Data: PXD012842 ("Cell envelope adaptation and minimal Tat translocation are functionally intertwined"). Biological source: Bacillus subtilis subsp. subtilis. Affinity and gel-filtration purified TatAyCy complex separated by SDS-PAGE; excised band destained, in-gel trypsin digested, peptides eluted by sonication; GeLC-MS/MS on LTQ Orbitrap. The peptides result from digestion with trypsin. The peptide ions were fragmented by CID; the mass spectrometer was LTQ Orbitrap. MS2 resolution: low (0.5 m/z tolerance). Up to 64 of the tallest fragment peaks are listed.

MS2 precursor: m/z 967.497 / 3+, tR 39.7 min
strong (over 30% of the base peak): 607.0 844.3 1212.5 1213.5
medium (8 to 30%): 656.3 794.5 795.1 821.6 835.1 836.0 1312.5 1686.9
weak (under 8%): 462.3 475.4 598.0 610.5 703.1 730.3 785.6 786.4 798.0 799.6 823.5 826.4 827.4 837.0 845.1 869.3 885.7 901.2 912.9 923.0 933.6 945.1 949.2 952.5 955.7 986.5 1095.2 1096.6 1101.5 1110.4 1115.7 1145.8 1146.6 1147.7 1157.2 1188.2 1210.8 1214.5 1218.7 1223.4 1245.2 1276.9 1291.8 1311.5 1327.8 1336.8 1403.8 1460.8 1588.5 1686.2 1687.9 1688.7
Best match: N(+0.98)LSIIKESVEVNNFVPEYLTFDAEK with an M+1 precursor, 60% or NLSIIKESVEVN(+0.98)NFVPEYLTFDAEK with an M+1 precursor, 10% or NLSIIKESVEVNNFVPEYLTFDAEK with an M+2 precursor, 10%
The extra dalton could be deamidation or an isotope peak.
Protein match: Small ribosomal subunit protein uS4 (rpsD, P21466)
Protein positions: 147-171
What each peak is under the best match: y4 = 462.3, y7 = 823.5, y8 = 986.5, y10 = 1212.5, y10 2+ = 607.0, y14 = 1686.9, y14 2+ = 844.3, b7 = 799.6, b12 = 1327.8, b14 2+ = 795.1, b23 2+ = 1312.5, y14-H2O 2+ = 835.1, b10-H2O = 1096.6, y11 2+ or b12-NH3 2+ = 656.3, y10 13C = 1213.5